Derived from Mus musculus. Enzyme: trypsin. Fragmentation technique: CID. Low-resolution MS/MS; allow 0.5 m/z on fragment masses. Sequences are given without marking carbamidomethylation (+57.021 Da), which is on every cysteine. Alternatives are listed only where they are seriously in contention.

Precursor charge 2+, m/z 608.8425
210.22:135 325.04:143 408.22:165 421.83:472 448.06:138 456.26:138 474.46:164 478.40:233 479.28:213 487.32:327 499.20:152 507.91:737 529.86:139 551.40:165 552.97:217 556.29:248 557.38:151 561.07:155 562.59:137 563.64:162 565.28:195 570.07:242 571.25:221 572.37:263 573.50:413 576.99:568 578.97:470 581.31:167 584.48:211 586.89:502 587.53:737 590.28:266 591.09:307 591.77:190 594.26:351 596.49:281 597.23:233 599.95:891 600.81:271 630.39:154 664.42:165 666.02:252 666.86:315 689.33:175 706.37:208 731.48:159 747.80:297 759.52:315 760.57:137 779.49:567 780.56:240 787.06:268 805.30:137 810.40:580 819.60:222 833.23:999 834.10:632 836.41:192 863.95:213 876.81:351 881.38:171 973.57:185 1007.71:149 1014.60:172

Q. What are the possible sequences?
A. AMTK(+6)DNNLLGK(+6)
Certainty: confident, 98%

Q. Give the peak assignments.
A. 599.95 (p-H2O++); 507.91 (y9++); 779.49 (y7); 573.50 (y10++); 780.56 (y7 isotope); 1014.60 (y9); 664.42 (y6); 1007.71 (b9); 210.22 (y2)